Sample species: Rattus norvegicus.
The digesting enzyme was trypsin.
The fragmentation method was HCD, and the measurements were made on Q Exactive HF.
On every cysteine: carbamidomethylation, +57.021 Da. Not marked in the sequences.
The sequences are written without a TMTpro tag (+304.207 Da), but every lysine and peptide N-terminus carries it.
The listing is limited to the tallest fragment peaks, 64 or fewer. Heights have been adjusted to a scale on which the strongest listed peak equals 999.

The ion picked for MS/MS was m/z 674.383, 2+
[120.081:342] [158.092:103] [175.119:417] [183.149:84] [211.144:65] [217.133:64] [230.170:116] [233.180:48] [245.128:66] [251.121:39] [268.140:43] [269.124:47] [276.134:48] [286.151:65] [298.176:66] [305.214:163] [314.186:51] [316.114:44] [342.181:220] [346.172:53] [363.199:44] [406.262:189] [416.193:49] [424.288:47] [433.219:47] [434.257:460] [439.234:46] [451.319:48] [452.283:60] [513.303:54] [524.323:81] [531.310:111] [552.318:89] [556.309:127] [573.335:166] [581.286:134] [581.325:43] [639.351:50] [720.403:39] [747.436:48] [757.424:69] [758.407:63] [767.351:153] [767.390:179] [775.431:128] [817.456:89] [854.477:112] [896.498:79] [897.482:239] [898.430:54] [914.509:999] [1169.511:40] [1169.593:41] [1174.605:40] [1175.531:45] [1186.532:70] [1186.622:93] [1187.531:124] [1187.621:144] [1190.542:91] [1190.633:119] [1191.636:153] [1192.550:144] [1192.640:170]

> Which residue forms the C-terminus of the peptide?
R (arginine).

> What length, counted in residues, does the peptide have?
9 amino acid residues.

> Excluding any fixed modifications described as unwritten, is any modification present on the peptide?
No modification to report.

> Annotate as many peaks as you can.
y1 +R: 175.119
y3 +ST: 363.199
y5 +PL: 573.335
y6 +F: 720.403
y7 +P: 817.456
y8 +P: 914.509
b1 +E: 434.257
b2 +P: 531.310
b4 +PF: 775.431
y1-NH3: 158.092
y3-NH3: 346.172
y5-NH3: 556.309
y8-H2O: 896.498
y8-NH3: 897.482
b2-H2O: 513.303
b4-H2O: 757.424
b5-H2O: 854.477
a1: 406.262
a4: 747.436
int PL-CO: 183.149
int PL: 211.144
int PF-CO: 217.133
int PF: 245.128
int PLS: 298.176
int PPF: 342.181
int PPFP: 439.234
int PPFPL: 552.318
int PPFPLS: 639.351
immonium F: 120.081
cleaved tag: 305.214

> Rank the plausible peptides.
EPPFPLSTR - 99%
Likely interfering peptide: FEGEMFQR (2+, m/z 674.34): y4 581.286, b2 581.325, y6 767.351, b4 767.390, b5 898.430